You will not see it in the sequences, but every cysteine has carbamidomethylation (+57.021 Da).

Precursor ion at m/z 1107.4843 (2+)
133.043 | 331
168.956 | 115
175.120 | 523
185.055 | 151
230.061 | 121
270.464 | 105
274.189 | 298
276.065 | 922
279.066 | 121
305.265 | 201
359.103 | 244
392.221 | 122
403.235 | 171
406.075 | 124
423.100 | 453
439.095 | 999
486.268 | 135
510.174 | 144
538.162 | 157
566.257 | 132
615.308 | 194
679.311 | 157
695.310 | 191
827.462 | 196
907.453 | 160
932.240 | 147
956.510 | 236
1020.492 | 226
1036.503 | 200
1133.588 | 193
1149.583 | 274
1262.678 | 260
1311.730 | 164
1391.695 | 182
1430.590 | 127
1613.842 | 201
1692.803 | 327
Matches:
#1 CDM[Oxidation]VDDAELLELVEM[Dioxidation]EVR, probability 0.85
Molecular formula: C89H148N22O37S3 | Error: +0.1 ppm | Intensity explained: 52% | Taxon: Cupriavidus necator | Order taken from the database: C1-D2, D5-A7, L12-V13
Fragment annotation: a1 = 133.043, y1 = 175.120, y2 = 274.189, b2 = 276.065, b3-CH4SO = 359.103, y3 = 403.235, b3 = 423.100, y4 = 566.257, y5 = 695.310, y7 = 907.453, y8 = 1036.503, y9 = 1149.583, y10 = 1262.678, y11 = 1391.695, y14 = 1692.803

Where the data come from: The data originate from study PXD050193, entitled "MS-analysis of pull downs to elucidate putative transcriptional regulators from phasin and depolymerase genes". This sample is of Cupriavidus necator H16 origin. Conditions of this sample: strain: Re2058/pCB113 (derived from H16); material: promoter pull-down eluate from crude protein extract; medium: mineral salts medium with canola oil and urea; treatment: promoter DNA pull-down. The digestion used trypsin. Spectrometer: Q Exactive HF. Fragments with a clear isotope pattern were recalculated as singly charged ions.